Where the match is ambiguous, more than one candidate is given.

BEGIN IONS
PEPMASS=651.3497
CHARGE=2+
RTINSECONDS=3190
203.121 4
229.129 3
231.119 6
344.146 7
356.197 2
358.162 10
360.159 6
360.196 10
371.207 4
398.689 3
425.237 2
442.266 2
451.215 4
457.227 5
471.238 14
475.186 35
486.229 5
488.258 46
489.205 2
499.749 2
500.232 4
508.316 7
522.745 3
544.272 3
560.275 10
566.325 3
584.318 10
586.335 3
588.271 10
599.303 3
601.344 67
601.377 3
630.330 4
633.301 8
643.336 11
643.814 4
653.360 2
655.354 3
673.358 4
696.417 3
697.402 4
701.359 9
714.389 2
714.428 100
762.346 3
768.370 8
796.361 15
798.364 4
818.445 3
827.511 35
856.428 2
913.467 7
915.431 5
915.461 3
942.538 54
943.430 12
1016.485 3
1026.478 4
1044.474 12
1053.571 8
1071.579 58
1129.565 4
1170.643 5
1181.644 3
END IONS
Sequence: MVEDIILQNAR
Match confidence: 50%
Other contenders: MVEDILIQNAR (50%)
Ions assigned (best match): a2 (203.121) | y2-NH3 (229.129) | b2 (231.119) | int(VED) (344.146) | int(EDI) (358.162) | b3 (360.159) | y3 (360.196) | int(VEDI) (457.227) | b4 (475.186) | y4 (488.258) | a5 (560.275) | y5-NH3 (584.318) | b5 (588.271) | y5 (601.344) | a6 (673.358) | y6-NH3 (697.402) | b6 (701.359) | y6 (714.428) | y7 (827.511) | y8 (942.538) | y9-H2O (1053.571) | y9 (1071.579) | y10 (1170.643)

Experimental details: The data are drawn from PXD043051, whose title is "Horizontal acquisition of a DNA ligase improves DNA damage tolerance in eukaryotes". This one is from Adineta vaga. Conditions of this sample: material: whole animal soluble protein extract. Protease used: trypsin. Which instrument? timsTOF Pro.